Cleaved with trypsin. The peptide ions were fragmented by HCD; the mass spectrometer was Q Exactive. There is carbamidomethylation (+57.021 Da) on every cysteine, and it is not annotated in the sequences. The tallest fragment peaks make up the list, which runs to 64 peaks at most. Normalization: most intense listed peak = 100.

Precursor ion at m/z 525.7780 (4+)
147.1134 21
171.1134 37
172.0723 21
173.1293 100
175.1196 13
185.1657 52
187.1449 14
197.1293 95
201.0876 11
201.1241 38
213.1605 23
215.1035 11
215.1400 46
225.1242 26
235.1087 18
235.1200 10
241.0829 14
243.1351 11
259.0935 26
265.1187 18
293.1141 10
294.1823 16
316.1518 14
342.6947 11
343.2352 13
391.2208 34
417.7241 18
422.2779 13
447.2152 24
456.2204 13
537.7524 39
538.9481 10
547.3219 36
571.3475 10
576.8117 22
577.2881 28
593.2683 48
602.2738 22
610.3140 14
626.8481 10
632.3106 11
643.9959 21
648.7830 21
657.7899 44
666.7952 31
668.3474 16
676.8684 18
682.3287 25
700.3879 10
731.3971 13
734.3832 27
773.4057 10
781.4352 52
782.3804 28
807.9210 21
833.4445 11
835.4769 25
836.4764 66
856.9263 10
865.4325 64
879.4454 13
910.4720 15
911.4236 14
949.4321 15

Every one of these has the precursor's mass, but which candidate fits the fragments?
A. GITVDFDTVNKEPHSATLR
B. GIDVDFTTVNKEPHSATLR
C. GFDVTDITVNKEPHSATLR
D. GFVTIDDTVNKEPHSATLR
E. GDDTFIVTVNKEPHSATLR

A, which is GITVDFDTVNKEPHSATLR.

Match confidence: 99%
Marked peaks: 175.1196 y1, 547.3219 y5, 342.6947 y6²⁺, 781.4352 y7, 391.2208 y7²⁺, 910.4720 y8, 576.8117 y10²⁺, 676.8684 y12²⁺, 734.3832 y13²⁺, 807.9210 y14²⁺, 538.9481 y14³⁺, 865.4325 y15²⁺, 577.2881 y15³⁺, 610.3140 y16³⁺, 643.9959 y17³⁺, 171.1134 b2, 856.9263 y15-NH3²⁺, 316.1518 int. TVD